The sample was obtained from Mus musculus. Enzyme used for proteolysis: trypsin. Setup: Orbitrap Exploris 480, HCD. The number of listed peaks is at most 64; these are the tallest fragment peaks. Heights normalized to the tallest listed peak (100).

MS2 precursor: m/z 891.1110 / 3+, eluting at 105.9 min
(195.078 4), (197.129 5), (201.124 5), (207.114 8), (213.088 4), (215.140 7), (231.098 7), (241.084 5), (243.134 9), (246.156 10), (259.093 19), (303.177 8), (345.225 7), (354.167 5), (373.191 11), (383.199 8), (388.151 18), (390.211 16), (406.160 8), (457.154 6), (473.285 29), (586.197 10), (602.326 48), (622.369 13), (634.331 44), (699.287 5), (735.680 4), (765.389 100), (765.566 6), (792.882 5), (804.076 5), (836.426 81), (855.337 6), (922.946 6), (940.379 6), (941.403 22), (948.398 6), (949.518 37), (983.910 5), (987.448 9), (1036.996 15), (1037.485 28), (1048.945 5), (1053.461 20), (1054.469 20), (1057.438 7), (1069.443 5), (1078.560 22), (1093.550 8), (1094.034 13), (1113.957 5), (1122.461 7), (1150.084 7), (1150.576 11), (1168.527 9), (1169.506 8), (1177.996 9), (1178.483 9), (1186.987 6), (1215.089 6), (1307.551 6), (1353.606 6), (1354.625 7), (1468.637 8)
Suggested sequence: LMQLIVENFPSYRDEAEFEGKR (probable, 90%)
PTMs: none | Elemental formula: C119H183N31O37S | Matched intensity: 33% | Backbone bonds with an ion: 7 of 21 | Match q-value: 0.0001 | Source protein: Queuosine 5'-phosphate N-glycosylase/hydrolase (QNG1, G3X8U3) | Position in protein: 179-200 | Taxon: Mus musculus | Stretches of unproven order: L1-Q3, N8-E15, E17-R22
Peaks accounted for:
y(6) 765.389
y(7) 836.426
int(EFE-H2O) 388.151
y(17)++ 1036.996
y(19)++ isotope 1150.576
b(3) 373.191
y(16)++ 987.448
y(6)++ 383.199
int(EFE) 406.160
y(18)++ 1093.550
y(19)++ 1150.084
y(15)++ 922.946